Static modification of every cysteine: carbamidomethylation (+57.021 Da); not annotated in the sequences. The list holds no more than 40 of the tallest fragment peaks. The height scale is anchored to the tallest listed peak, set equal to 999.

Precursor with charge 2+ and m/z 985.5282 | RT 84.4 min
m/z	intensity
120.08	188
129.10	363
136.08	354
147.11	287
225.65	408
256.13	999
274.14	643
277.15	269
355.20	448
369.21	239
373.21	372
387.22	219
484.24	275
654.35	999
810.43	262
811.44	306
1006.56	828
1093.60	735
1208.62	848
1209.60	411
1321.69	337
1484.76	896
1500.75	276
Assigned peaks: 147.11 y1, 484.24 y4, 654.35 y6, 1006.56 y10, 1093.60 y11, 1208.62 y12, 1321.69 y13, 1484.76 y14, 274.14 b3, 373.21 b4, 129.10 y1-H2O, 256.13 b3-H2O, 355.20 b4-H2O, 277.15 IY internal, 387.22 SSVI internal, 136.08 Imm-Y
Putative IDs:
#1 VSSVIYLDSPVGVGLSYSK: 0.99
Molecular formula: C90H144N20O29
Monoisotopic mass: 1969.0408 Da
Mass error: +0.5 ppm
Intensity explained: 81%
Cleavages seen: 10 of 18
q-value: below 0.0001
Source protein: Carboxypeptidase (A0A3Q7H1H4)
Residues whose order the peaks leave open: V1-S3, P10-V13, G14-L15, S16-S18

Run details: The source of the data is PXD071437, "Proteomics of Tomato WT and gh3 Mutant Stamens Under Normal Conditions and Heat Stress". The sample comes from Solanum lycopersicum. Sample conditions: strain: Micro-Tom; material: stamens from 10 mm floral buds. Proteins were digested with trypsin. The instrument used was Q Exactive.